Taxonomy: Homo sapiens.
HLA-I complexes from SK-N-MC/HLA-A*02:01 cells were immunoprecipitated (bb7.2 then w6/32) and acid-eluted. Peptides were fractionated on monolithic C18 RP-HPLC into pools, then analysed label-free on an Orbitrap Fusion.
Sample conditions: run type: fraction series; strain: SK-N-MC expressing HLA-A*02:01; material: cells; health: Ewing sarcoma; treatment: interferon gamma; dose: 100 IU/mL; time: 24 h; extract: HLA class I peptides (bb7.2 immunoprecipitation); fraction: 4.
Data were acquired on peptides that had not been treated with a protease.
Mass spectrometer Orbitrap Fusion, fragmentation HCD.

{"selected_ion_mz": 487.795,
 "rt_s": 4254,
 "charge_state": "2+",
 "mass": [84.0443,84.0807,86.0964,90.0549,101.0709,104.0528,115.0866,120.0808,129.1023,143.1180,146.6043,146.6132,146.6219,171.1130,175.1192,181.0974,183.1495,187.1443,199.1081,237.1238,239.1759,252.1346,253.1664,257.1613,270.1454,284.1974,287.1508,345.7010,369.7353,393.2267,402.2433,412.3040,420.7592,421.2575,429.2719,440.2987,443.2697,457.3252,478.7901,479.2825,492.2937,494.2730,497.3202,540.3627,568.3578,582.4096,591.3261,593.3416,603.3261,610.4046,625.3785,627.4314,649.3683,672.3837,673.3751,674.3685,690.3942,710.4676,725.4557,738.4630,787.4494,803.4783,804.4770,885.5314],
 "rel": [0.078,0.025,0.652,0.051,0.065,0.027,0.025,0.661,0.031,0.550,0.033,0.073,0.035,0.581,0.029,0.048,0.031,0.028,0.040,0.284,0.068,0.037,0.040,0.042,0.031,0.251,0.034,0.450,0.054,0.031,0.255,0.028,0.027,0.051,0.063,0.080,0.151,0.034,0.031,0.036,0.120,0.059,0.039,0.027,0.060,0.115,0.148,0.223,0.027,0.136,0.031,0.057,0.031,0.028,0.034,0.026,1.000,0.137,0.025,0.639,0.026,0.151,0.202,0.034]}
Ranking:
- GIIRGLQFA, probability 99%
Molecular formula: C45H75N13O11
Explained intensity: 58%
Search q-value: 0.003
From protein: Pre-mRNA-processing-splicing factor 8 (PRPF8, Q6P2Q9)
Location: 1029-1037
Taxon: Homo sapiens
Residues the ladder does not order: G1-I2
Peak identities:
m/z 84.0443: immonium Q-NH3
m/z 86.0964: immonium L/I
m/z 90.0549: y1
m/z 101.0709: immonium Q
m/z 120.0808: immonium F
m/z 143.1180: a2
m/z 171.1130: b2
m/z 237.1238: y2
m/z 284.1974: b3
m/z 369.7353: b7²⁺
m/z 412.3040: a4
m/z 440.2987: b4
m/z 443.2697: b8²⁺
m/z 478.7901: p-H2O²⁺
m/z 479.2825: p-NH3²⁺
m/z 497.3202: b5
m/z 582.4096: a6
m/z 610.4046: b6
m/z 674.3685: y6-NH3
m/z 710.4676: a7
m/z 738.4630: b7
m/z 787.4494: y7-NH3
m/z 804.4770: y7
m/z 885.5314: b8
Probable co-eluting peptide: AVLPTAFRV/2 at m/z 487.30, with y3 421.2575, y4 492.2937, y5 593.3416, y6 690.3942, y7 803.4783